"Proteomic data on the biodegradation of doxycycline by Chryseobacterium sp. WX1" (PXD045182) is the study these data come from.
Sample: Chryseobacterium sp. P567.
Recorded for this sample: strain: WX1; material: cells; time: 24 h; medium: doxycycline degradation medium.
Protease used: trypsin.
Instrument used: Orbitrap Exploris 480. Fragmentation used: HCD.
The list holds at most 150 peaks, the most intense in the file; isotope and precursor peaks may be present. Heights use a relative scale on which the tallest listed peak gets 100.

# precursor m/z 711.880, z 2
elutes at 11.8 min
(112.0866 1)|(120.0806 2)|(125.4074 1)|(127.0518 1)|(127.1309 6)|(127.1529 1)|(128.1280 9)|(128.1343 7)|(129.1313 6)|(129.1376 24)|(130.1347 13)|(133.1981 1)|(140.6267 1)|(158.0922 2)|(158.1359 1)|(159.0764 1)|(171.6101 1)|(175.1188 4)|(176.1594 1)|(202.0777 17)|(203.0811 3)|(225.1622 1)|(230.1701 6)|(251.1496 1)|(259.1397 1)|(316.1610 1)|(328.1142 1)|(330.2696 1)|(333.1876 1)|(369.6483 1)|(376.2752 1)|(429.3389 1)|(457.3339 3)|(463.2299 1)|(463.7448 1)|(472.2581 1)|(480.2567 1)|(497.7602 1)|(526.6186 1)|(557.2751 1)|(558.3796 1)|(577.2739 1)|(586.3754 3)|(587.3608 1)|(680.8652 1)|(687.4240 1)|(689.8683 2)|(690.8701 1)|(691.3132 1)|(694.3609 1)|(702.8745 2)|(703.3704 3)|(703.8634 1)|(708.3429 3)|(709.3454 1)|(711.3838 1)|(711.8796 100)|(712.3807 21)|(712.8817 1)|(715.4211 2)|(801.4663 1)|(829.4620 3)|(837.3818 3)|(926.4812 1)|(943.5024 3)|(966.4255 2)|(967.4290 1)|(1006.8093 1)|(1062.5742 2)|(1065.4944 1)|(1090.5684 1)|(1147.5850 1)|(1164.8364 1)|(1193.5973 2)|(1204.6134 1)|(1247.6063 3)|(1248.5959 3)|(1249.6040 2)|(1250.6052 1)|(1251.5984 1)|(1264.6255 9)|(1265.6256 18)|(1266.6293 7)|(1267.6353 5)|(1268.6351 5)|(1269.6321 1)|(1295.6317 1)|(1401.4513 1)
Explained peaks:
175.1188 y1 +R
333.1876 y3 +GT
480.2567 y4 +F
708.3429 y6 +NN
837.3818 y7 +E
966.4255 y8 +E
1065.4944 y9 +V
457.3339 b2 +K(tmt)V
586.3754 b3 +E
715.4211 b4 +E
829.4620 b5 +N
943.5024 b6 +N
472.2581 b6^2
1090.5684 b7 +F
1147.5850 b8 +G
158.0922 y1-NH3
259.1397 y2-NH3
316.1610 y3-NH3
463.2299 y4-NH3
577.2739 y5-NH3
691.3132 y6-NH3
926.4812 b6-NH3
463.7448 b6-NH3^2
330.2696 a1
429.3389 a2
558.3796 a3
687.4240 a4
801.4663 a5
1062.5742 a7
702.8745 precursor-H2O^2
703.3704 precursor-NH3^2
711.8796 precursor^2
112.0866 imm R-NH3
120.0806 imm F
230.1701 intact tag
127.1309 tag reporter
128.1280 tag reporter
128.1343 tag reporter
129.1313 tag reporter
129.1376 tag reporter
130.1347 tag reporter
709.3454 y6 13C
712.3807 precursor^2 13C
712.8817 precursor^2 13C2
967.4290 y8 13C
Putative peptide: K(tmt)VEENNFGTR [60%]; (tmt)-KVEENNFGTR [35%]
Measured neutral mass: 1421.745 Da